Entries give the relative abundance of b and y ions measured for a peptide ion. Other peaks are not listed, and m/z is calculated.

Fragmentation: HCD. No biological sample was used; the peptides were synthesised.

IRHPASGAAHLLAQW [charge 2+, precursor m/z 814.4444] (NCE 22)
270.192	6	b2+
333.156	11	y2+
404.193	5	y3+
407.251	8	b3+
499.768	13	b10++
517.277	6	y4+
556.310	25	b11++
575.341	3	b5+
612.852	40	b12++
630.361	5	y5+
648.370	42	b13++
662.373	2	b6+
712.399	100	b14++
757.902	1	y14++
767.420	5	y6+
790.432	4	b8+
838.457	3	y7+
861.469	9	b9+
998.528	9	b10+
1053.548	3	y10+
1111.612	12	b11+
1221.637	6	y12+
1224.696	8	b12+
1295.733	10	b13+
1358.696	5	y13+

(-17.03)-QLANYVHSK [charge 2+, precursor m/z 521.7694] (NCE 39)
147.113	18	y1+
225.123	17	b2+
234.145	50	y2+
296.160	17	b3+
317.171	4	y5++
371.204	100	y3+
374.193	4	y6++
409.711	4	y7++
410.203	21	b4+
470.272	43	y4+
573.267	30	b5+
633.336	54	y5+
747.378	25	y6+
818.416	15	y7+

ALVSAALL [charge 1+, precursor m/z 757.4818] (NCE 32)
132.102	11	y1+
185.128	100	b2+
245.186	17	y2+
284.197	24	b3+
371.229	13	b4+
442.266	46	b5+
513.303	66	b6+
626.387	11	b7+

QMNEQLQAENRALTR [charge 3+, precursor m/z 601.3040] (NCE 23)
260.106	10	b2+
365.720	10	y6++
430.241	14	y7++
465.759	52	y8++
503.192	7	b4+
529.789	69	y9++
586.331	86	y10++
650.360	66	y11++
714.881	34	y12++
771.903	100	y13++
837.423	14	y14++

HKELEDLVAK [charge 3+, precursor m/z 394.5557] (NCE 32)
147.113	74	y1+
159.113	2	y3++
198.106	3	b3++
215.655	2	y4++
218.150	100	y2+
254.648	7	b4++
266.161	28	b2+
317.218	49	y3+
319.169	9	b5++
376.682	31	b6++
395.204	24	b3+
430.302	25	y4+
433.224	16	b7++
508.288	9	b4+
545.329	35	y5+
637.330	16	b5+
674.372	13	y6+
752.357	28	b6+
865.441	22	b7+
964.510	2	b8+

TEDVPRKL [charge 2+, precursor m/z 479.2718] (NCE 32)
132.102	1	y1+
231.098	33	b2+
257.179	3	y4++
260.197	2	y2+
306.713	3	y5++
346.124	47	b3+
364.227	2	y6++
416.298	2	y3+
428.748	7	y7++
445.193	2	b4+
513.351	89	y4+
612.419	43	y5+
727.446	100	y6+
856.489	14	y7+

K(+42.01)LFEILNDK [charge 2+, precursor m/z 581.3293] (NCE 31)
147.113	4	y1+
262.140	7	y2+
284.197	31	b2+
376.183	19	y3+
431.265	11	b3+
489.267	20	y4+
560.308	7	b4+
602.351	18	y5+
673.392	3	b5+
731.393	21	y6+
786.476	1	b6+
878.462	100	y7+
991.546	20	y8+

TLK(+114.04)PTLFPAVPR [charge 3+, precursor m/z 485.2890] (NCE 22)
215.139	5	b2+
270.169	73	y5++
272.172	2	y2+
343.703	13	y6++
371.240	5	y3+
384.734	4	b6++
442.277	11	y4+
457.277	4	b3+
458.269	10	b7++
499.295	3	y9++
539.330	100	y5+
554.330	6	b4+
620.364	8	y10++
655.377	2	b5+
686.398	5	y6+
768.461	34	b6+
915.530	19	b7+

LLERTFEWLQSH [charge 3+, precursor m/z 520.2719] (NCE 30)
156.077	49	y1+
227.175	19	b2+
242.629	4	y4++
243.109	50	y2+
335.669	4	y5++
371.167	23	y3+
445.243	4	b7++
484.251	36	y4+
512.319	3	b4+
538.282	5	b8++
602.299	11	y9++
613.367	6	b5+
666.820	100	y10++
670.331	28	y5+
723.362	78	y11++
760.435	12	b6+
799.373	6	y6+
889.478	43	b7+
1075.557	15	b8+
1203.591	6	y9+

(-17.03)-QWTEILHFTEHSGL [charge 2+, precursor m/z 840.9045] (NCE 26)
132.102	5	y1+
189.123	4	y2+
276.155	18	y3+
298.119	5	b2+
399.166	33	b3+
413.214	41	y4+
464.220	12	y8++
520.762	10	y9++
528.209	74	b4+
542.257	15	y5+
577.304	18	y10++
641.293	57	b5+
641.825	15	y11++
643.305	31	y6+
692.349	21	y12++
703.330	93	b11++
746.846	100	b12++
754.377	15	b6+
775.357	53	b13++
790.373	54	y7+
891.436	38	b7+
927.432	86	y8+
1038.504	22	b8+
1040.516	58	y9+
1139.552	10	b9+
1153.600	13	y10+
1268.595	37	b10+
1282.643	5	y11+
1405.654	10	b11+

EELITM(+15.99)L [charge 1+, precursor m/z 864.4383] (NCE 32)
259.092	87	b2+
279.137	56	y2+
372.177	82	b3+
380.185	100	y3+
485.261	11	b4+
493.269	7	y4+
586.308	7	b5+
606.353	5	y5+

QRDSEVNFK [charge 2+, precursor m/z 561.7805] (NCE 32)
147.113	69	y1+
294.181	52	y2+
408.224	22	y3+
616.269	53	b5+
715.337	55	b6+
829.380	100	b7+
838.394	10	y7+
976.448	29	b8+

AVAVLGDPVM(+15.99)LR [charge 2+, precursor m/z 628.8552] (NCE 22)
171.113	17	b2+
175.119	1	y1+
242.150	42	b3+
288.203	1	y2+
341.218	62	b4+
435.238	2	y3+
454.302	38	b5+
458.750	9	y8++
508.284	10	y9++
511.324	8	b6+
534.307	2	y4+
543.802	17	y10++
593.337	1	y11++
626.351	11	b7+
631.360	38	y5+
746.387	17	y6+
803.408	100	y7+
822.472	2	b9+
916.492	58	y8+
1015.560	9	y9+
1086.598	8	y10+